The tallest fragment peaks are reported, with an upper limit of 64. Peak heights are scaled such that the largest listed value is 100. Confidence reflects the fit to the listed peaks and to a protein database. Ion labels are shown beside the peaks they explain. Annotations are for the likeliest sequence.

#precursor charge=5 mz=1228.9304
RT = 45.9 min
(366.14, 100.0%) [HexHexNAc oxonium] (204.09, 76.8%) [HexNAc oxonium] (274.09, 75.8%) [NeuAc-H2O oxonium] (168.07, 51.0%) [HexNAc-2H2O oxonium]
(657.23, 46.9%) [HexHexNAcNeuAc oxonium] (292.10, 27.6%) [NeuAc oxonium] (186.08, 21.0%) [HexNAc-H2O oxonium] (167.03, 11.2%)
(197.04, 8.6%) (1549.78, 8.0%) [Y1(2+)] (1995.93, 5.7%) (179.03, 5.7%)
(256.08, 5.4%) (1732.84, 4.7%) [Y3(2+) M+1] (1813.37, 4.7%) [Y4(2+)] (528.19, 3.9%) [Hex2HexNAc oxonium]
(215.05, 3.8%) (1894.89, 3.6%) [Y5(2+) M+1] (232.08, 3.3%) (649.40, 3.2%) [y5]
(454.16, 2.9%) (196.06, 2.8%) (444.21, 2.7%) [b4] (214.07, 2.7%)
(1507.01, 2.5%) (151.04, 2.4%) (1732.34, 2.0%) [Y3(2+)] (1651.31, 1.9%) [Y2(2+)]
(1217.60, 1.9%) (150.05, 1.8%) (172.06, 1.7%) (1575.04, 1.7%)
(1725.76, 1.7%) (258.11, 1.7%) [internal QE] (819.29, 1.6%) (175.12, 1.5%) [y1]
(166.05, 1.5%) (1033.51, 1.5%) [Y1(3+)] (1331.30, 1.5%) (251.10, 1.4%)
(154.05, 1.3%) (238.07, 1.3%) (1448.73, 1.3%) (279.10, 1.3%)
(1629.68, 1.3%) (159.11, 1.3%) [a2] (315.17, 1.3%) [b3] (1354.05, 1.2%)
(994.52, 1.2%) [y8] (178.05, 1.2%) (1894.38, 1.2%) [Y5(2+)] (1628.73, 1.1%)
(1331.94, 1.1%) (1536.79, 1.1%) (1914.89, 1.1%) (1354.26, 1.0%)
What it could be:
1. SVQEIQATFFYFTPNKTEDTIFLR plus an N-glycan near 3244 Da; its composition is open, taking the precursor as the M+1 isotope peak (prob. 90%)
Neutral mass: 6139.616 Da

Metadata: Sample conditions: material: plasma. Digestion protease: trypsin. Fragmentation mode: HCD.